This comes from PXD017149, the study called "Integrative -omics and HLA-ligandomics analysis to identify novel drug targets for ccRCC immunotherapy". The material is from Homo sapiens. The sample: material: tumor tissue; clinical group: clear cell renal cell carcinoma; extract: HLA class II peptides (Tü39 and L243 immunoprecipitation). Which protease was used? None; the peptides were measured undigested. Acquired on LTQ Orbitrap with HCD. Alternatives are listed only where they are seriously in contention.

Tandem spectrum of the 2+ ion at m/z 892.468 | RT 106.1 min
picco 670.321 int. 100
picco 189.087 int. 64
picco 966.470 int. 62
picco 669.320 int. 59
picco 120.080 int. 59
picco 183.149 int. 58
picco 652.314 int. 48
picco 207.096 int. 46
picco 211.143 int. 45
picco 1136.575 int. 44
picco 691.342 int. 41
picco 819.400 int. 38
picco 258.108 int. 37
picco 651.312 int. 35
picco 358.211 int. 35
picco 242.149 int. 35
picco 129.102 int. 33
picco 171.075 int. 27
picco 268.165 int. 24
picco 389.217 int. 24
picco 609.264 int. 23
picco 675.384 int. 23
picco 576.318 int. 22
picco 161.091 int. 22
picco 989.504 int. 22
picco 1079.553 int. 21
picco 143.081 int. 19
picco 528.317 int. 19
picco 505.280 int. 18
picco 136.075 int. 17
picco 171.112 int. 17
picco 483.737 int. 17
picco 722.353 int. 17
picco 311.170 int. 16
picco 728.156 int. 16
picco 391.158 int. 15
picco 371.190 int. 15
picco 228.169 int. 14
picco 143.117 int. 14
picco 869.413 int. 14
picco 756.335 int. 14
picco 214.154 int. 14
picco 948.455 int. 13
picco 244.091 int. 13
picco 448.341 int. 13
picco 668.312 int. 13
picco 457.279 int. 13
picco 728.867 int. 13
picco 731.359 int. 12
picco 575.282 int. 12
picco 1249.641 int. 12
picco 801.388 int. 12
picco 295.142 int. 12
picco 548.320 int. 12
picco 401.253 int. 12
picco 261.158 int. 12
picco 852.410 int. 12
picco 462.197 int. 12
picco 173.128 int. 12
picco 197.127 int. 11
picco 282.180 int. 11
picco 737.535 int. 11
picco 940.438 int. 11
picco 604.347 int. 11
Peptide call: VAPLFFADQFLQLSTS (near certain, 99%)
Molecular formula: C85H126N18O24
Calculated mass: 1782.9192 Da
Matched intensity: 33%
Source protein: Lysosomal alpha-glucosidase (GAA, P10253)
Location: 236-251
Neutral mass: 1782.921 Da
Fragment matches: 120.08 imm(F) | 143.12 a2 | 171.11 b2 | 189.09 y2-18 | 207.10 y2 | 268.17 b3 | 282.18 int. APL | 358.21 int. PLF | 389.22 int. QFL | 391.16 int. DQF | 462.20 int. FADQ | 505.28 int. PLFF | 528.32 b5 | 576.32 int. PLFFA | 675.38 b6 | 691.34 int. PLFFAD | 989.50 b9 | 1136.58 b10